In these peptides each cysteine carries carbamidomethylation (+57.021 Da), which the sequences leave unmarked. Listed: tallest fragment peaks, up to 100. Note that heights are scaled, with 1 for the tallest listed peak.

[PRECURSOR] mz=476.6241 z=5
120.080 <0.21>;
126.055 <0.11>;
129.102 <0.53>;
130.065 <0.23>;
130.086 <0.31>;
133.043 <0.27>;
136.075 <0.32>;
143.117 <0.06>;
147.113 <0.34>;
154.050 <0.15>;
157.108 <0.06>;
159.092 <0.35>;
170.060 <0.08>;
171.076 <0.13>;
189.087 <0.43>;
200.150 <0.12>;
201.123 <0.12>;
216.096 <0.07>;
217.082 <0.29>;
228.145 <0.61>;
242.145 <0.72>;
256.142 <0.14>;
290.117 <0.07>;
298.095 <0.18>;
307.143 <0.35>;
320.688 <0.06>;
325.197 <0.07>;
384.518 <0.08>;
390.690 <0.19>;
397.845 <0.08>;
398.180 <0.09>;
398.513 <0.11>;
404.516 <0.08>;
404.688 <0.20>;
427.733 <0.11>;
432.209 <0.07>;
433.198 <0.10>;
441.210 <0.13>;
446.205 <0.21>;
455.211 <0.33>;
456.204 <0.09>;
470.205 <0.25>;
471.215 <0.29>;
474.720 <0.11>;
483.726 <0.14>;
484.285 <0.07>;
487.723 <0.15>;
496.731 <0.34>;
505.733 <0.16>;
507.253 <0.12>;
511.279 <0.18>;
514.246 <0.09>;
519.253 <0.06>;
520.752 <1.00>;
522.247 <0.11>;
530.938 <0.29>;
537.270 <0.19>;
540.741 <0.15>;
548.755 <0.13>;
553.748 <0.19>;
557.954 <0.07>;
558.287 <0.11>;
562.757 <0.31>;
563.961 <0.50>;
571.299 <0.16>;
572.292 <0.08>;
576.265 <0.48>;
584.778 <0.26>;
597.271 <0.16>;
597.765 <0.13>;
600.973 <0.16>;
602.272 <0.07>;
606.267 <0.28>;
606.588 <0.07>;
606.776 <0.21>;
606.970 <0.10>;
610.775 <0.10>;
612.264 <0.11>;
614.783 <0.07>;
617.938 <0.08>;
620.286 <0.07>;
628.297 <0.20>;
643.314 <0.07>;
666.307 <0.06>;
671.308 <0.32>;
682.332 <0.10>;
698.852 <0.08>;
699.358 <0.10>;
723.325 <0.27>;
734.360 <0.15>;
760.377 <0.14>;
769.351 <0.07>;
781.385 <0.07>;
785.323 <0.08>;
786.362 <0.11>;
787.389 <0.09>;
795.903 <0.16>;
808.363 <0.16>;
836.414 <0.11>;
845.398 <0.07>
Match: RAPWCHTTNSQVRWEYCK
Est. probability: 0.99
Mods: only the fixed ones
Matched intensity: 53%
Backbone bonds with an ion: 15 of 17
Order not shown by the fragments: R1-A2, W14-E15
Peaks accounted for:
129.102,y1-18
130.086,y1-17
133.043,imm C(cam)
136.075,imm Y
147.113,y1
159.092,imm W
200.150,a2
216.096,TN internal
228.145,b2
256.142,b4^2+
290.117,y2-17
298.095,CH internal
307.143,y2
325.197,b3
404.516,b10^3+
404.688,b6^2+
446.205,b7-18^2+
455.211,b7^2+
470.205,y3
471.215,y6^2+
496.731,b8-18^2+
505.733,b8^2+
511.279,b4
520.752,y7^2+
553.748,b9-18^2+
562.757,b9^2+
571.299,VRWE internal
576.265,y8-17^2+
584.778,y8^2+
597.271,b10-18^2+
597.765,b10-17^2+
606.267,b10^2+
628.297,y9^2+
643.314,a5
671.308,b5
785.323,y5
786.362,y12^2+
808.363,b6

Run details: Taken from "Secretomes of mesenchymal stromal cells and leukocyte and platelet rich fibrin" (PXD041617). The specimen is from Homo sapiens. The study compares the secreted proteome of human bone marrow mesenchymal stromal cells with that of leukocyte- and platelet-rich fibrin, an established growth-factor therapy, in the context of wound healing and regeneration. Conditioned media from three donors per group were analysed by label-free quantitative proteomics, with an additional pooled sample per group. Sample details: material: L-PRF conditioned medium; extract: conditioned medium, 3 kDa ultrafiltration. The digesting enzyme was trypsin. Instrument and fragmentation method: LTQ Orbitrap Elite, HCD.